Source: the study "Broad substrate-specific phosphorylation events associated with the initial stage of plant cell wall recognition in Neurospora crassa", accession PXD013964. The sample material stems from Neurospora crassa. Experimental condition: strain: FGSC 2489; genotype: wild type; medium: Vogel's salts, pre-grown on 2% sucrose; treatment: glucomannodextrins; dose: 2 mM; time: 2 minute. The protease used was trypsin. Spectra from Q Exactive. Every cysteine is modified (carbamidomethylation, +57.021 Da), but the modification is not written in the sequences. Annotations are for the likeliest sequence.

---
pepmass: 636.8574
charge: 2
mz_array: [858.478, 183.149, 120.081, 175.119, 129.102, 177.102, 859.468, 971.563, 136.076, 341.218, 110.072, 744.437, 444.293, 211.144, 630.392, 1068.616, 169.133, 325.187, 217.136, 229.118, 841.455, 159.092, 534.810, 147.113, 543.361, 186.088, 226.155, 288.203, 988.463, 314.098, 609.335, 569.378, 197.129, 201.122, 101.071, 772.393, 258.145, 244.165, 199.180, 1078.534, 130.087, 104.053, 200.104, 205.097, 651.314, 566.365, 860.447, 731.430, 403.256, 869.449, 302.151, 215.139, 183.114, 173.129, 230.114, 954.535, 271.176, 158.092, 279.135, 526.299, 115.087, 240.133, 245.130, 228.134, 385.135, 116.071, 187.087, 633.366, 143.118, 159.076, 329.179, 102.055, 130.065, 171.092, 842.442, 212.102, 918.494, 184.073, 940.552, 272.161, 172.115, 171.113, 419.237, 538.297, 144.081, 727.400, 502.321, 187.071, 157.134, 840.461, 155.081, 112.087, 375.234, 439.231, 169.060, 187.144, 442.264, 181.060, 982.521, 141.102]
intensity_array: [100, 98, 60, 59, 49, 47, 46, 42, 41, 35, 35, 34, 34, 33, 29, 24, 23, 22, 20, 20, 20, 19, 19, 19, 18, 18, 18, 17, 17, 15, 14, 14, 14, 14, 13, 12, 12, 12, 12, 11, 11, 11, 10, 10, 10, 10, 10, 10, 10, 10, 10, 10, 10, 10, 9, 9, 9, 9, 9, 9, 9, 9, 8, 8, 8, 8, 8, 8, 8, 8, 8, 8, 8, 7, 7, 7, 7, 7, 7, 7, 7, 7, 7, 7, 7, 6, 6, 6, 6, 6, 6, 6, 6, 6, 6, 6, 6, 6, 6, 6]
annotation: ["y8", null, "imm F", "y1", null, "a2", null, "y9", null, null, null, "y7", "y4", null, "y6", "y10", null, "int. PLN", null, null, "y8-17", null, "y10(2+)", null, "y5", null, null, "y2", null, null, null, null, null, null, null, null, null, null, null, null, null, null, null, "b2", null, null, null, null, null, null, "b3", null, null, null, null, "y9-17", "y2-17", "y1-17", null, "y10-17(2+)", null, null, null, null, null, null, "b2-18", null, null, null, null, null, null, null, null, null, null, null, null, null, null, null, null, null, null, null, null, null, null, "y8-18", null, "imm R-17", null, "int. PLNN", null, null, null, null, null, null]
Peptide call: GFPLNNSVGVLR
Est. probability: 99%
Could also be: none in contention
Mods: none; Bonds covered: 9 of 11; Species: Neurospora crassa; Residues the ladder does not order: G1-F2, G9-V10